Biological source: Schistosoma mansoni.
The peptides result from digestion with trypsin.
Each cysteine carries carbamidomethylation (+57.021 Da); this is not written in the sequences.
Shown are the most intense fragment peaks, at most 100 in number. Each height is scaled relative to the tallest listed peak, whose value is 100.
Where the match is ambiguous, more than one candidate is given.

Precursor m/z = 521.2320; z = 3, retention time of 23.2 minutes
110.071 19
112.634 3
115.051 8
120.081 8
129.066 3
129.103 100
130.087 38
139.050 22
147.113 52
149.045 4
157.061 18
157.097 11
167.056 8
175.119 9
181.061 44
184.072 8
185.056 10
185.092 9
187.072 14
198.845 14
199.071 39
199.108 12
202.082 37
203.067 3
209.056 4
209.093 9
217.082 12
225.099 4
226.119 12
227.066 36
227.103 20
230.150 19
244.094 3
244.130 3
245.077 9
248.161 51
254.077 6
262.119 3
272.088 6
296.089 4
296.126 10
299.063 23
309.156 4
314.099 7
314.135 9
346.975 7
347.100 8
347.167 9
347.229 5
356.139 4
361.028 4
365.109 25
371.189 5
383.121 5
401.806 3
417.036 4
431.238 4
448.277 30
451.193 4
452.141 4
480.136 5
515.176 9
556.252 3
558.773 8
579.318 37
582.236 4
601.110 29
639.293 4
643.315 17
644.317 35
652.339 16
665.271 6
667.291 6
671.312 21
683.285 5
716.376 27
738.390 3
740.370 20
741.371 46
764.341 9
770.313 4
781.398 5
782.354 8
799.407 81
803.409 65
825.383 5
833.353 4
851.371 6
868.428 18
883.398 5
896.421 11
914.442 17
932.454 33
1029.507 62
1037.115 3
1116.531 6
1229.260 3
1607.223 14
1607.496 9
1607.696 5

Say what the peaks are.
147.113 y1
248.161 y2
347.229 y3
448.277 y4
579.318 y5
716.376 y6
803.409 y7
932.454 y8
1029.507 y9
1116.531 y10
558.773 y10^2
245.077 b2
129.103 y1-H2O
130.087 y1-NH3
230.150 y2-H2O
914.442 y8-H2O
227.066 b2-H2O
314.099 b3-H2O
515.176 b5-H2O
217.082 a2
296.126 SPE-H2O internal
314.135 SPE internal
356.139 SHM internal
451.193 PESH internal
582.236 PESHM internal
683.285 PESHMT internal
110.071 immonium H

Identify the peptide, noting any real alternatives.
EDSNSPESHMTVTK [99%]

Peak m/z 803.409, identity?
That peak, m/z 803.409, is y7: the last 7 residues (SHMTVTK), charge 1+.

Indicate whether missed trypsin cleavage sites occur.
Zero.

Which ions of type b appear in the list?
b2.

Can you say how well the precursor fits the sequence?
Since the calculated m/z is 521.2315, the error works out to +1.0 ppm.